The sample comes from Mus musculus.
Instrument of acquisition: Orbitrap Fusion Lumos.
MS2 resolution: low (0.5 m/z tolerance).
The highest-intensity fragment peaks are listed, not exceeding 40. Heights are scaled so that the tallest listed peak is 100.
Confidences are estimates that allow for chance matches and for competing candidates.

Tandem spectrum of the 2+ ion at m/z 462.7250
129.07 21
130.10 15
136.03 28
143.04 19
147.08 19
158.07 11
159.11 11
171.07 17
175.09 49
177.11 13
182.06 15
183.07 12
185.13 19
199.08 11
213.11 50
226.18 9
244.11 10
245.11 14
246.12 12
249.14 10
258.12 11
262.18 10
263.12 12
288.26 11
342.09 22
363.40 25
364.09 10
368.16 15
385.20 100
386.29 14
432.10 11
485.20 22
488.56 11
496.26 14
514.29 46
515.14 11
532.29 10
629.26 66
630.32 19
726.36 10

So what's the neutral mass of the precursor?
First m/z − 1.00728, then × 2: 923.435 Da.

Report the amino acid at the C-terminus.
Arginine, R.

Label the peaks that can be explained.
ion	m/z
y1 +R	175.09
y2 +L	288.26
y3 +P	385.20
y4 +E	514.29
y5 +D	629.26
y6 +P	726.36
b2 +[Ammonia-loss]-QS	199.08
y1-NH3	158.07
y3-NH3	368.16
y4-H2O	496.26
b2-NH3	182.06
a2	171.07
y3+i	386.29
y4+i	515.14
y5+i	630.32

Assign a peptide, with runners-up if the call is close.
- [Ammonia-loss]-QSPDEPLR [confident]